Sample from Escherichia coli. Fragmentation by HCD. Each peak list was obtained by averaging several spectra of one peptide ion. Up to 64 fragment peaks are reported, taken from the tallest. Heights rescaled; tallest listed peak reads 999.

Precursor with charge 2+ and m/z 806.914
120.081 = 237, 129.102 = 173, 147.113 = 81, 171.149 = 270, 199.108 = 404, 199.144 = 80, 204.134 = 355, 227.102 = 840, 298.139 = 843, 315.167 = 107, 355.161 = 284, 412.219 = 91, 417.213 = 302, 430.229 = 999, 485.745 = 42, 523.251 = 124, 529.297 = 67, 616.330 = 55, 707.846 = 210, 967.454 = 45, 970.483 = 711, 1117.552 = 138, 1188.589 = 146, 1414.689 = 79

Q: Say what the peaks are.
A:
- imm F, 120.081
- y1-H2O, 129.102
- y1, 147.113
- a2, 171.149
- int(PE-CO), 199.108
- b2, 199.144
- y2, 204.134
- int(PE), 227.102
- int(PEA), 298.139
- y3-H2O, 315.167
- int(PEQ), 355.161
- y4-H2O, 412.219
- y4, 430.229
- y9++, 485.745
- y5, 529.297
- y6, 616.330
- y13++, 707.846
- y9, 970.483
- y10, 1117.552
- y11, 1188.589
- y13, 1414.689

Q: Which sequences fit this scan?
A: VVPEAFPEQSVPEGK, high, 99%

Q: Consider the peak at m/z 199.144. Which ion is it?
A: The identity of the m/z 199.144 peak is b2: the first 2 residues (VV), charge 1+.

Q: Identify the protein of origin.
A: Cytochrome c-type biogenesis protein CcmH (ccmH, P0ABM9), residues 129 to 143.

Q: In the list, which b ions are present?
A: b2.

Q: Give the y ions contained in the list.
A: y1, y2, y4, y5, y6, y9, y10, y11 and y13.